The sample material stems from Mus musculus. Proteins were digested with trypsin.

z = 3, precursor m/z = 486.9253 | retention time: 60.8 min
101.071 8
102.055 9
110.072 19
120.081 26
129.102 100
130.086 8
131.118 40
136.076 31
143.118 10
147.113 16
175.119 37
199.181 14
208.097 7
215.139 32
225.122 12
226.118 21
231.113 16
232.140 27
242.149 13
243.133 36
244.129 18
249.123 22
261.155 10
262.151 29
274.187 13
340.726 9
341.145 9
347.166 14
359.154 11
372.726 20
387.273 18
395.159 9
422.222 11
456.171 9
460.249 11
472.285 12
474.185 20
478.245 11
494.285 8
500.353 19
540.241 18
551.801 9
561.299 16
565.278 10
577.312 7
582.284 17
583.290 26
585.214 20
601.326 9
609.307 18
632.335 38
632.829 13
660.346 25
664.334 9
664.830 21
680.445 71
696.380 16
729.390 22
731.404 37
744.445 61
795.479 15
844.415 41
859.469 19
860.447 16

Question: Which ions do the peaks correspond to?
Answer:
y1 175.119
y2 274.187
y3 387.273
y4 500.353
y6 744.445
y6 2+ 372.726
y7 859.469
y8 2+ 494.285
y9 2+ 551.801
y10 2+ 609.307
b2 242.149
y6-CH4SO 680.445
y6-CH4SO 2+ 340.726
y10-CH4SO 2+ 577.312
y11-H2O 2+ 664.334
y11-NH3 2+ 664.830
b2-NH3 225.122
b5-H2O 582.284
internal-DDK 359.154
internal-DDKD 474.185
imm Q 101.071

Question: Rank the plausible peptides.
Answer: LQDDKDPM(ox)LIVR
Confidence in the match: confident
Other possibilities: none close

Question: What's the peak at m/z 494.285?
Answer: m/z 494.285 is assigned as y8 2+, that is, the last 8 residues (KDPMLIVR), charge 2+.

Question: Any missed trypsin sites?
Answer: 1 missed: after K5.